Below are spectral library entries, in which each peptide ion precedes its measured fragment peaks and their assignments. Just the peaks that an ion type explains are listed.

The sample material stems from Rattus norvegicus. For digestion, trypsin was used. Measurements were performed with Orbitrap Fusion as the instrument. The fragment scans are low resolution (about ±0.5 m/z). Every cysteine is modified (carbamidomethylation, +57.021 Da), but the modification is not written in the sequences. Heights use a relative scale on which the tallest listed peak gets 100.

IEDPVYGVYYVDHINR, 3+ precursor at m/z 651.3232
pico 136.11 intens. 97 (Y immonium)
pico 175.13 intens. 24 (y1)
pico 215.14 intens. 42 (a2)
pico 243.08 intens. 31 (b2)
pico 272.11 intens. 16 (y2-NH3)
pico 289.20 intens. 23 (y2)
pico 358.18 intens. 34 (b3)
pico 359.30 intens. 11 (b3 isotope)
pico 377.14 intens. 14 (y6^2)
pico 402.27 intens. 16 (y3)
pico 539.25 intens. 100 (y4)
pico 618.36 intens. 19 (y10^2)
pico 654.26 intens. 26 (y5)
pico 753.35 intens. 43 (y6)
pico 916.36 intens. 39 (y7)
pico 917.36 intens. 21 (y7 isotope)
pico 1079.48 intens. 46 (y8)
pico 1080.46 intens. 20 (y8 isotope)
pico 1178.49 intens. 13 (y9)
pico 1235.60 intens. 39 (y10)
pico 1236.55 intens. 28 (y10 isotope)
pico 1398.66 intens. 13 (y11)
pico 1399.67 intens. 12 (y11 isotope)
Reliability: almost certain, 99%

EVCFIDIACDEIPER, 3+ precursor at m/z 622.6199
pico 120.23 intens. 7 (F immonium)
pico 157.07 intens. 7 (y1-H2O)
pico 175.09 intens. 48 (y1)
pico 201.06 intens. 48 (a2)
pico 211.10 intens. 12 (b2-H2O)
pico 229.10 intens. 18 (b2)
pico 304.11 intens. 12 (y2)
pico 371.11 intens. 46 (b3-H2O)
pico 384.13 intens. 38 (y3-NH3)
pico 385.15 intens. 8 (y3-NH3 isotope)
pico 389.13 intens. 25 (b3)
pico 401.18 intens. 100 (y3)
pico 402.12 intens. 22 (y3 isotope)
pico 497.18 intens. 7 (y4-NH3)
pico 514.22 intens. 43 (y4)
pico 515.21 intens. 11 (y4 isotope)
pico 518.11 intens. 21 (b4-H2O)
pico 519.16 intens. 7 (b4-H2O isotope)
pico 536.15 intens. 43 (b4)
pico 537.23 intens. 7 (b4 isotope)
pico 625.31 intens. 10 (y5-H2O)
pico 643.31 intens. 41 (y5)
pico 644.29 intens. 7 (y5 isotope)
pico 758.36 intens. 36 (y6)
pico 764.26 intens. 9 (b6)
pico 918.34 intens. 44 (y7)
pico 919.35 intens. 14 (y7 isotope)
pico 989.46 intens. 25 (y8)
pico 990.31 intens. 7 (y8 isotope)
Reliability: almost certain, 99%

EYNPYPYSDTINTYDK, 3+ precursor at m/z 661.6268
pico 129.09 intens. 17 (y1-H2O)
pico 136.10 intens. 100 (Y immonium)
pico 147.06 intens. 13 (y1)
pico 262.13 intens. 20 (y2)
pico 265.05 intens. 26 (a2)
pico 275.15 intens. 8 (b2-H2O)
pico 293.05 intens. 9 (b2)
pico 389.05 intens. 22 (b3-H2O)
pico 407.19 intens. 11 (b3)
pico 425.15 intens. 16 (y3)
pico 486.19 intens. 7 (b4-H2O)
pico 504.23 intens. 7 (b4)
pico 526.25 intens. 14 (y4)
pico 527.15 intens. 5 (y4 isotope)
pico 622.26 intens. 6 (y5-H2O)
pico 640.28 intens. 18 (y5)
pico 641.21 intens. 6 (y5 isotope)
pico 667.23 intens. 6 (b5)
pico 753.32 intens. 7 (y6)
pico 854.42 intens. 10 (y7)
pico 1056.39 intens. 10 (y9)
Reliability: almost certain, 99%

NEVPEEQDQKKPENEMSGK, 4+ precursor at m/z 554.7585
pico 129.07 intens. 100 (y1-H2O)
pico 147.07 intens. 20 (y1)
pico 216.09 intens. 32 (a2)
pico 226.10 intens. 31 (b2-H2O)
pico 227.05 intens. 37 (b2-NH3)
pico 244.09 intens. 95 (b2)
pico 291.23 intens. 19 (y3)
pico 422.11 intens. 16 (y4)
pico 510.29 intens. 16 (y9^2)
pico 599.22 intens. 13 (b10^2 or b15^3)
pico 824.59 intens. 16 (y14^2 or b14-H2O^2)
pico 889.01 intens. 17 (y15^2 or b15-H2O^2)
pico 891.36 intens. 34 (y8)
Reliability: almost certain, 99%